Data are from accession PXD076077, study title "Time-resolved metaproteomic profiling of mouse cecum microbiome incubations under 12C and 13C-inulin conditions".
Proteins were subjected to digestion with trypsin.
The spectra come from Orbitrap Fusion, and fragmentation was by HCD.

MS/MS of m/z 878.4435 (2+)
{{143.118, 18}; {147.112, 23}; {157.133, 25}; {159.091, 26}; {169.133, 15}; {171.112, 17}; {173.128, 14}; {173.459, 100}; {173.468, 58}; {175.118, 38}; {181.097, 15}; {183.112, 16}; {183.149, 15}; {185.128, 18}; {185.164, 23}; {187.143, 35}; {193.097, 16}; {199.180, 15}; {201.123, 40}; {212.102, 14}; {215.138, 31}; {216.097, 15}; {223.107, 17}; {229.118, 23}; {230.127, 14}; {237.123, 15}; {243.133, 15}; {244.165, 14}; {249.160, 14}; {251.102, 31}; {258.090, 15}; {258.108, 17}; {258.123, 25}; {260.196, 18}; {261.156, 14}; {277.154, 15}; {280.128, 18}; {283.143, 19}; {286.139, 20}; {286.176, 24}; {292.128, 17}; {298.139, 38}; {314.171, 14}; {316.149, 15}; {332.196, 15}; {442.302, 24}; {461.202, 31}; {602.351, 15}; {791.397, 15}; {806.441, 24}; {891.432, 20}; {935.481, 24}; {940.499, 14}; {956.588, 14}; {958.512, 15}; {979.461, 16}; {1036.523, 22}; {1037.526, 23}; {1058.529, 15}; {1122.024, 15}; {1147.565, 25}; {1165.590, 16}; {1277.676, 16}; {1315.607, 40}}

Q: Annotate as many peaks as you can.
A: 147.11 y(1) | 260.20 y(2) | 602.35 y(6) | 806.44 y(8) | 935.48 y(9) | 1036.52 y(10) | 1277.68 y(12) | 229.12 b(2) | 316.15 b(3) | 1147.57 y(11)-NH3 | 298.14 b(3)-H2O | 461.20 b(4)-H2O | 201.12 a(2) | 314.17 int AEL | 1037.53 y(10) iso1

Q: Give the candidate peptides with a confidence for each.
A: EVSYIQTEGFAAAELK
Assignment confidence: 99%
Not ruled out: none in contention

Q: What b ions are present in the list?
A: b2 and b3.

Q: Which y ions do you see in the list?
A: y1, y2, y6, y8, y9, y10 and y12.

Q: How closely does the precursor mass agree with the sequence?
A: Computed m/z 878.4436, giving -0.1 ppm error.

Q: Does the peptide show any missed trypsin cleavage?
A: Count: 0.